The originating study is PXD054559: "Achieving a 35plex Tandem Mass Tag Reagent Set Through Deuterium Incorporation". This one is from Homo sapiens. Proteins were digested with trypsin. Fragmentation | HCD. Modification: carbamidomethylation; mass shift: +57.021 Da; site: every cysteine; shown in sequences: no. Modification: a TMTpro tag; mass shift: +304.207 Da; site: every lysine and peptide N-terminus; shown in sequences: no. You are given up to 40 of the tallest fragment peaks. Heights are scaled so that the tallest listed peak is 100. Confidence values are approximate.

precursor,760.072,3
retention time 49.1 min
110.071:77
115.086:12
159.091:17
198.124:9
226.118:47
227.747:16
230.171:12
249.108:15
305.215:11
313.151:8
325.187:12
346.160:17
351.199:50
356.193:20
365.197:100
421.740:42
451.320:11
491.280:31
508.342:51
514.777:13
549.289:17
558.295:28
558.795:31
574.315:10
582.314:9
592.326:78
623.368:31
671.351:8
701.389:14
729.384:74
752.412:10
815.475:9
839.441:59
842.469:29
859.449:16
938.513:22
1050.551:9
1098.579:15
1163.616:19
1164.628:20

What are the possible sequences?
GETHLWSPQVSEDGK (99%)

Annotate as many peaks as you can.
* 451.320 = y(1)
* 508.342 = y(2)
* 623.368 = y(3)
* 752.412 = y(4)
* 839.441 = y(5)
* 938.513 = y(6)
* 1163.616 = y(8)
* 582.314 = y(8)++
* 491.280 = b(2)
* 592.326 = b(3)
* 729.384 = b(4)
* 365.197 = b(4)++
* 842.469 = b(5)
* 421.740 = b(5)++
* 514.777 = b(6)++
* 558.295 = b(7)++
* 574.315 = b(3)-H2O
* 356.193 = b(4)-H2O++
* 549.289 = b(7)-H2O++
* 701.389 = a(4)
* 198.124 = int PQ-CO
* 226.118 = int PQ
* 313.151 = int SPQ
* 325.187 = int PQV
* 110.071 = immonium H
* 159.091 = immonium W
* 305.215 = intact tag
* 558.795 = b(7)++ isotope
* 1164.628 = y(8) isotope